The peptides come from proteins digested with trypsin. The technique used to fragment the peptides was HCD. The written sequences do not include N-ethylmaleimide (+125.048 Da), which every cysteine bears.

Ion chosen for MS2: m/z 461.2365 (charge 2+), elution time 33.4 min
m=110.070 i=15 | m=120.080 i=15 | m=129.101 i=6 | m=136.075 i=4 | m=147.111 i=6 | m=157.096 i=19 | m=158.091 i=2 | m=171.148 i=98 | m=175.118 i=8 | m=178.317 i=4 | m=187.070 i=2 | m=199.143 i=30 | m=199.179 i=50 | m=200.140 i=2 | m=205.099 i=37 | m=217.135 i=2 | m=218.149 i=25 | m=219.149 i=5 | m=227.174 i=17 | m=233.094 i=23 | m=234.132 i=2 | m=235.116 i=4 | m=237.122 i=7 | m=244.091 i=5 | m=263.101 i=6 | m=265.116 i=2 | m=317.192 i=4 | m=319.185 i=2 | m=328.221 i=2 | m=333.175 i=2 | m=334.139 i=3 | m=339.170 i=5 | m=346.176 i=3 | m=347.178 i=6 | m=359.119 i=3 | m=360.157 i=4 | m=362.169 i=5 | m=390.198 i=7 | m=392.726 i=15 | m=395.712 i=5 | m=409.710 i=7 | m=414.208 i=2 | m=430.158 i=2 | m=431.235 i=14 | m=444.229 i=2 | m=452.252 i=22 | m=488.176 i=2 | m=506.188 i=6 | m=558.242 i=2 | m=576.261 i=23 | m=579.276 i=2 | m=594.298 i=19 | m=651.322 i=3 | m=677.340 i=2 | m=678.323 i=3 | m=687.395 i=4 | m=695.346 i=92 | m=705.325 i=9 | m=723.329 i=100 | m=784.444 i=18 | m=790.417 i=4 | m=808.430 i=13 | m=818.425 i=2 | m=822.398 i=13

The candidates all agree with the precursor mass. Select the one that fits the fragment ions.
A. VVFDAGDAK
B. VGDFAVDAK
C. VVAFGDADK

Pick A, VVFDAGDAK.

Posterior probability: 99%
Annotation: 147.111 [y1] | 218.149 [y2] | 333.175 [y3] | 390.198 [y4] | 576.261 [y6] | 723.329 [y7] | 362.169 [y7++] | 822.398 [y8] | 199.143 [b2] | 129.101 [y1-H2O] | 200.140 [y2-H2O] | 558.242 [y6-H2O] | 705.325 [y7-H2O] | 171.148 [a2] | 187.070 [internal-DA] | 244.091 [internal-DAG] | 263.101 [internal-FD] | 334.139 [internal-FDA] | 359.119 [internal-DAGD] | 120.080 [F immonium]
Likely also present: LLTYNAAR (2+, m/z 461.26): 175.118 [y1] | 227.174 [b2] | 317.192 [y3] | 328.221 [b3] | 431.235 [y4] | 594.298 [y5] | 695.346 [y6] | 808.430 [y7]